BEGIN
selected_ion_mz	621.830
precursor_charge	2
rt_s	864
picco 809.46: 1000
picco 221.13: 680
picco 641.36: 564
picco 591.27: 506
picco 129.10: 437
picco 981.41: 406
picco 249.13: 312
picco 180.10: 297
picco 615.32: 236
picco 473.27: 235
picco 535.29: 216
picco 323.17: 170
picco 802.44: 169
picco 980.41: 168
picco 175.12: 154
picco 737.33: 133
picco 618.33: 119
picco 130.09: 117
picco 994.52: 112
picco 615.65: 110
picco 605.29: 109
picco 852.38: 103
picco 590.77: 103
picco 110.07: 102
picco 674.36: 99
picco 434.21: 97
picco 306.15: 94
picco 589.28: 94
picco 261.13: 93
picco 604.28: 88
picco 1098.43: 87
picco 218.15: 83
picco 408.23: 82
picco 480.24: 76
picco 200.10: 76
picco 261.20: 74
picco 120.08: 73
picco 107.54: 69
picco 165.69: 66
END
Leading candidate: TFGQPAPAPAASK (high)
Mods: none
Calculated monoisotopic mass: 1241.6404 Da
Matched intensity: 48%
Bond coverage: 5 of 12
From protein: Lytic transglycosylase (C3Y92_03135, A0A4P6HH34)
Residues: 626-638
Identified fragments:
120.08,imm. F
129.10,y(1)-H2O
130.09,y(1)-NH3
221.13,a(2)
249.13,b(2)
306.15,b(3)
434.21,b(4)
473.27,y(5)
641.36,y(7)
809.46,y(9)
994.52,y(11)

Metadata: Sample conditions: material: cells; genotype: wild type; treatment: electron donor: methanol; dose: 20 mM; medium: sulfate basal medium with cobalt and vitamin B12; time: mid-exponential phase. The digestion used trypsin. Precursors were fragmented using HCD; instrument: Orbitrap Exploris 480.